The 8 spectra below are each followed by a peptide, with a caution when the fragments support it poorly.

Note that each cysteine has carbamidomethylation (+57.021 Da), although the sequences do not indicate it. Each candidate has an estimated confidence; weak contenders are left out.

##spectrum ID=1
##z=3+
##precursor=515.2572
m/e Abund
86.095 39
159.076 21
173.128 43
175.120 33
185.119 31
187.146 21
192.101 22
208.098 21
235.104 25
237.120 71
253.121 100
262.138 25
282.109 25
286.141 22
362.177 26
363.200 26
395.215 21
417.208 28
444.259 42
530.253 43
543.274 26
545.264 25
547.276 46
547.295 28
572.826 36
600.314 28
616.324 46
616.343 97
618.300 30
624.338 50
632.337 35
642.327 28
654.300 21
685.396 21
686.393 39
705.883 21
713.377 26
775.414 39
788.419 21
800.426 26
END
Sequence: not identified

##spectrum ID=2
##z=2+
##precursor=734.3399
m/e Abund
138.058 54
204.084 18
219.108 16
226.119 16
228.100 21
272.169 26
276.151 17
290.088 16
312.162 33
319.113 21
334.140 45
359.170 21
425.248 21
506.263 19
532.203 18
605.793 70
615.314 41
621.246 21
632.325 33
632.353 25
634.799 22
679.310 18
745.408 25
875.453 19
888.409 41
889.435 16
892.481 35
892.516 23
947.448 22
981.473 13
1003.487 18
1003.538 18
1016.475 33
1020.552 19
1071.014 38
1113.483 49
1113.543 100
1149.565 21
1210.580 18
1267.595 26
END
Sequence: SACEQFIQQQTK, 70%
Peak identities: 632.325 [y(5)+] | 745.408 [y(6)+] | 892.481 [y(7)+] | 1020.552 [y(8)+] | 1149.565 [y(9)+] | 319.113 [b(3)+] | 615.314 [y(5)-NH3+] | 875.453 [y(7)-NH3+] | 1003.538 [y(8)-NH3+]

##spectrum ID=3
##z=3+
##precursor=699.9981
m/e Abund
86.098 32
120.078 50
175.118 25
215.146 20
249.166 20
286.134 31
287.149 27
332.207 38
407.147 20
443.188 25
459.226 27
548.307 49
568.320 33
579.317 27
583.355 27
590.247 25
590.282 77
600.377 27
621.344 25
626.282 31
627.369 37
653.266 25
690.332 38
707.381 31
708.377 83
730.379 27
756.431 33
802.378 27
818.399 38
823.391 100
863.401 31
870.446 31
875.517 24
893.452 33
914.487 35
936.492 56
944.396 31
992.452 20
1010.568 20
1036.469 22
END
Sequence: none found

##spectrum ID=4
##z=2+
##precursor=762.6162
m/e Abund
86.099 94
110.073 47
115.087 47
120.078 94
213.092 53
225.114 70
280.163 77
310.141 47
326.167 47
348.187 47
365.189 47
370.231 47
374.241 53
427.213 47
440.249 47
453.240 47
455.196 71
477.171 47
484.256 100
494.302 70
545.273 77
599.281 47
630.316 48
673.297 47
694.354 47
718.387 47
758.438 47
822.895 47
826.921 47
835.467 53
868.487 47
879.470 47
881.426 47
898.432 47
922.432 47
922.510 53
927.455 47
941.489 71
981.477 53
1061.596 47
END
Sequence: no reliable match

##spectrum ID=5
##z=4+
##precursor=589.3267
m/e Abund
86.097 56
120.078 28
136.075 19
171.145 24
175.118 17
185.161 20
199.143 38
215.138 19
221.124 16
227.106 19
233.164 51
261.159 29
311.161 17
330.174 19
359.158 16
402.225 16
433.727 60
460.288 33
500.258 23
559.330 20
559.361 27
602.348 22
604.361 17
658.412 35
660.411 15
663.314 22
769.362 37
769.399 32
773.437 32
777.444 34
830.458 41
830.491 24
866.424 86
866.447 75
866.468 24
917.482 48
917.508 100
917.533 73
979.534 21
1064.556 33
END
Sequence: unidentified

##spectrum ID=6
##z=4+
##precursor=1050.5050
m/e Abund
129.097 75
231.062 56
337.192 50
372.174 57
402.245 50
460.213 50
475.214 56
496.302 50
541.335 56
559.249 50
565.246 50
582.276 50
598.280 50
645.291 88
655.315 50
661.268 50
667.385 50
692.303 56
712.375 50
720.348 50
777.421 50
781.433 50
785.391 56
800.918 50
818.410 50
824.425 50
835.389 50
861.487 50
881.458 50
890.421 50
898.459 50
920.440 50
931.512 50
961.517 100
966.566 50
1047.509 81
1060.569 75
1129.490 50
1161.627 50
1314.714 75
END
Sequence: no reliable match

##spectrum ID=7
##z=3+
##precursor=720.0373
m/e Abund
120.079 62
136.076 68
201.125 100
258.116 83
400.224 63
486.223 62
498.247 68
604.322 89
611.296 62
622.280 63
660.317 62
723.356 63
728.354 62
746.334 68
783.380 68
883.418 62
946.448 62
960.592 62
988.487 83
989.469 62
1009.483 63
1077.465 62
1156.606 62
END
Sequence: no reliable match

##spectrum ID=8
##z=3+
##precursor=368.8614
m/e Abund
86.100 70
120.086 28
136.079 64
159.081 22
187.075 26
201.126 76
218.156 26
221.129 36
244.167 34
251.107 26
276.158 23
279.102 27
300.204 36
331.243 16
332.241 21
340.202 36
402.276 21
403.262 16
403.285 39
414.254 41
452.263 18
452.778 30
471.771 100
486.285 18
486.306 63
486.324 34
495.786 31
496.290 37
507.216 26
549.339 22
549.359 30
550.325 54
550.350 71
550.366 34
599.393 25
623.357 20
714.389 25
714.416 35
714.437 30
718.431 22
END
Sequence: not identified

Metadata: The sample under study is from Homo sapiens. Tryptic digest of 4 µg cell lysate injected directly on a 2 m, 100 µm i.d. monolithic silica C18 capillary column; 8 h gradient at 500 nL/min; TripleTOF 5600; UniProt search, 1% FDR. For digestion, trypsin was used. What were the spectra measured on? TripleTOF 5600.